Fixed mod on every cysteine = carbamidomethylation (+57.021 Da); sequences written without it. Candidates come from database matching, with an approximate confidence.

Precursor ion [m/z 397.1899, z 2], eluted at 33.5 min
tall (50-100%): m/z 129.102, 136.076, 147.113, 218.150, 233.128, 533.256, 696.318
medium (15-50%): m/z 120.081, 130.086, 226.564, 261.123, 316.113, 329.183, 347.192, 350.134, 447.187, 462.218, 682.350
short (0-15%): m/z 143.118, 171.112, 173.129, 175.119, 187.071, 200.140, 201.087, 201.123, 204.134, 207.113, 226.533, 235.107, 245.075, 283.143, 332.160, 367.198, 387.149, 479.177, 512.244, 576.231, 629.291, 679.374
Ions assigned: 147.113 -> y1, 218.150 -> y2, 347.192 -> y3, 462.218 -> y4, 533.256 -> y5, 696.318 -> y6, 261.123 -> b2, 332.160 -> b3, 447.187 -> b4, 576.231 -> b5, 129.102 -> y1-H2O, 130.086 -> y1-NH3, 200.140 -> y2-H2O, 201.123 -> y2-NH3, 329.183 -> y3-H2O, 233.128 -> a2, 187.071 -> internal AD, 201.087 -> internal EA, 207.113 -> internal YA-CO, 235.107 -> internal YA, 245.075 -> internal DE, 316.113 -> internal ADE, 350.134 -> internal YAD, 387.149 -> internal ADEA, 479.177 -> internal YADE, 136.076 -> immonium Y
Peptide matches:
- PYADEAK (prob. 99%)
Mods: none; Explained intensity: 82%; Source protein: Aminotransferase (CBS1_05355, A0ABX5QRW2); Position in protein: 22-28; Neutral mass: 792.365 Da; Cleavage: one end was not made by the enzyme; Order taken from the database: none

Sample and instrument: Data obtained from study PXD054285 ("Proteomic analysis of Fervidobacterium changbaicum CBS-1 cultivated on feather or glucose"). Source organism: Fervidobacterium changbaicum. Enzyme: trypsin. The instrument in this experiment was Orbitrap Exploris 480.